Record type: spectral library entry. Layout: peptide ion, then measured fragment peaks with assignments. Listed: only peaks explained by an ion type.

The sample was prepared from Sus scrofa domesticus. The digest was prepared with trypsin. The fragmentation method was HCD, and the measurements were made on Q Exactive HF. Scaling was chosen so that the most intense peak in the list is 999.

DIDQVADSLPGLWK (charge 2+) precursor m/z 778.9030
129.103 47 y1-H2O
130.086 31 y1-NH3
147.113 53 y1
155.082 68 int PG
159.092 48 imm(W)
200.140 45 int QV-CO
201.124 756 a2
211.108 21 b2-H2O
216.098 21 int DQ-CO
228.134 47 int QV
229.119 450 b2
244.093 425 int DQ
268.166 143 int LPG
274.104 23 int ADS
316.163 40 y2-NH3
326.135 71 b3-H2O
333.193 300 y2
343.162 101 int DQV
344.145 180 b3
357.179 35 int IDQ
414.199 32 int DQVA
444.210 24 a4
446.277 48 y3
454.246 113 int PGLW
455.180 19 b4-NH3
472.203 205 b4
503.299 50 y4
543.279 39 a5
553.268 29 b5-H2O
571.272 103 b5
598.328 21 y11-H2O++
600.352 999 y5
713.433 94 y6
800.467 154 y7
897.491 17 y8-H2O
915.494 172 y8
968.520 34 y9-H2O
986.532 486 y9
1085.601 158 y10
1196.631 29 y11-NH3
1213.656 30 y11
1328.688 38 y12
Probability: 99%

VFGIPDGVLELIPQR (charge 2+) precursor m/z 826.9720
120.081 122 imm(F)
143.118 92 int GI-CO
171.113 10 int GI
175.119 51 y1
185.092 26 int PD-CO
199.180 18 int LI-CO
205.097 28 int FG
213.087 51 int PD
213.160 13 int VL
215.139 17 int LE-CO
219.149 253 a2
226.117 15 int PQ
227.176 12 int LI
243.134 12 int LE
247.144 359 b2
270.109 72 int PDG
304.166 722 b3
318.181 23 int FGI
356.219 18 int LEL
369.177 80 int PDGV
383.203 53 y3-NH3
389.255 215 a4
400.230 278 y3
417.251 21 b4
482.262 35 int PDGVL
513.312 74 y4
611.304 49 int PDGVLE
618.851 52 y11++
626.398 106 y5
755.441 82 y6
868.526 166 y7
967.601 30 y8
1024.614 204 y9
1027.554 13 b10
1121.624 21 y10-H2O
1139.642 58 y10
1218.691 23 y11-H2O
1236.694 999 y11
Probability: 99%

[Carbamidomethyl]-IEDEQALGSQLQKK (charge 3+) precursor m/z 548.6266
129.103 590 y1-H2O
130.086 159 y1-NH3
143.118 999 a1
147.113 232 y1
171.113 74 b1
242.150 59 int ALG
272.161 181 a2
273.120 67 int GSQ
275.209 94 y2
300.155 127 b2
373.136 142 int DEQ
386.245 49 y3-NH3
394.737 70 y7++
403.267 103 y3
415.185 106 b3
444.173 102 int DEQA
502.180 51 int EDEQ
516.353 81 y4
544.228 87 b4
664.349 70 y12-NH3++
672.280 140 b5
672.861 85 y12++
731.441 101 y6
737.394 122 y13++
743.312 150 b6
788.464 591 y7
901.551 264 y8
972.582 149 y9
Probability: 85%